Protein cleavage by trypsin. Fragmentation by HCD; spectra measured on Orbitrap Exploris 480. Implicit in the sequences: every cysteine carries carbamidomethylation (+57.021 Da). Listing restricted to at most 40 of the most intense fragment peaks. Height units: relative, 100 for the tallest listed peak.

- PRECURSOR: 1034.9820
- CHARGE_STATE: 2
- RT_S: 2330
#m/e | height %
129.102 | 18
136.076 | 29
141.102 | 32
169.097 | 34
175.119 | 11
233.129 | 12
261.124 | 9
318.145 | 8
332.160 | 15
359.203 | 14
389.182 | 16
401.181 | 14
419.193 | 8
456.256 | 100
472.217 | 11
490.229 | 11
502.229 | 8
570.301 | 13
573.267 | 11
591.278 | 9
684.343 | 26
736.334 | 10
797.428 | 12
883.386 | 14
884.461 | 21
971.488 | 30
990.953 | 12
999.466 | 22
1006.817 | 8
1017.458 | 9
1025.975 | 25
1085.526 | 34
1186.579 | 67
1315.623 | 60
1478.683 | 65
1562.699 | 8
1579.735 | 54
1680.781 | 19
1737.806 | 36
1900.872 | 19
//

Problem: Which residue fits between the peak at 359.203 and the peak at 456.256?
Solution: The step is 97.053; proline (P) has residue mass 97.053 and matches it.

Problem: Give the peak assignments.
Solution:
imm. Y 136.076
a2+ 141.102
b2+ 169.097
y1+ 175.119
int. PY-CO 233.129
int. PY 261.124
int. PYG 318.145
b3+ 332.160
y3+ 359.203
b4+ 389.182
int. PYGT 419.193
y4+ 456.256
b5-H2O+ 472.217
b5+ 490.229
y5+ 570.301
b6-H2O+ 573.267
b6+ 591.278
y6+ 684.343
b7-H2O+ 736.334
y7+ 797.428
b8+ 883.386
y8+ 884.461
y9+ 971.488
y18-NH3++ 990.953
y18++ 999.466
precursor-H2O++ 1025.975
y10+ 1085.526
y11+ 1186.579
y12+ 1315.623
y13+ 1478.683
y14-NH3+ 1562.699
y14+ 1579.735
y15+ 1680.781
y16+ 1737.806
y17+ 1900.872

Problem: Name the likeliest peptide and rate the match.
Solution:
* APYGTTYETNSSINNPPSR	secure

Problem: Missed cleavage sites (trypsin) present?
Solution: The peptide contains none.

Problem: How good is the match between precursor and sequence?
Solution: m/z calculated: 1034.9822. Resulting error: -0.2 ppm.

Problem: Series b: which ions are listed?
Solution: b2, b3, b4, b5, b6 and b8.